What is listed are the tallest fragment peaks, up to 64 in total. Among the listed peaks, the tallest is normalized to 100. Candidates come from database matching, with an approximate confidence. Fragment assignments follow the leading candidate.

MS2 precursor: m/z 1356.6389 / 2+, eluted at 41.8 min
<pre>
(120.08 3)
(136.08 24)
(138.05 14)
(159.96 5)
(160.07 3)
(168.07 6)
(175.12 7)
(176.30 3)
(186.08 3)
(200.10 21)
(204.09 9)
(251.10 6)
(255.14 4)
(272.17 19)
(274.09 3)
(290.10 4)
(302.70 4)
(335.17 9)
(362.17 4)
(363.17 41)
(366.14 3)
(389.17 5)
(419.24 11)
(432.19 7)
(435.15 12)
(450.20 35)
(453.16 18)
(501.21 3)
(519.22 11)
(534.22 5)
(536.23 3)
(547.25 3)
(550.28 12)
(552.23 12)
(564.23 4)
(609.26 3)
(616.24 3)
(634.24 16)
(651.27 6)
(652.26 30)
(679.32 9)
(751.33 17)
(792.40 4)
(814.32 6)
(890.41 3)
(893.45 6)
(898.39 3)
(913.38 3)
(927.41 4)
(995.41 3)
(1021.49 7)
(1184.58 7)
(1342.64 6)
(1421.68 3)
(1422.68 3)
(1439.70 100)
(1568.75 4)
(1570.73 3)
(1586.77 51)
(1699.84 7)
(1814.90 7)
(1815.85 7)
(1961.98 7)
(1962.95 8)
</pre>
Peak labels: 120.08: Imm-F, 136.08: Imm-Y, 175.12: y(1), 200.10: b(2), 251.10: internal-YS, 255.14: y(2)-NH3, 272.17: y(2), 290.10: internal-SSD, 335.17: a(3), 362.17: internal-DVF, 363.17: b(3), 389.17: internal-SSDV, 419.24: y(3), 432.19: b(4)-H2O, 450.20: b(4), 453.16: internal-YSSD, 519.22: b(5)-H2O, 547.25: internal-PGTYQ, 550.28: y(4), 634.24: b(6)-H2O, 652.26: b(6), 679.32: y(5), 751.33: b(7), 792.40: y(6), 893.45: y(7), 898.39: b(8), 995.41: b(9)-H2O, 1184.58: y(9), 1342.64: y(11), 1421.68: y(12)-H2O, 1422.68: y(12)-NH3, 1439.70: y(12), 1568.75: y(13)-H2O, 1586.77: y(13), 1699.84: y(14)
Likeliest peptide: [+43.0058]-GVYSSDVFDIFPGTYQTLEMFPR, highly likely, 90%
Bond coverage: 18 of 22
Taxon: Homo sapiens
Observed mass: 2711.263 Da
Residues whose order the peaks leave open: G1-V2, S5-D6, G13-T14, Y15-Q16

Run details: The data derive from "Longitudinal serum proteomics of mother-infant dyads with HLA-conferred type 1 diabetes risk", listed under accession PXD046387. The biological source of the sample is Homo sapiens. Conditions of this sample: material: serum; clinical group: HLA-conferred type 1 diabetes risk; time: time of delivery. The peptides result from digestion with trypsin. How were the spectra acquired? On Q Exactive HF, using HCD.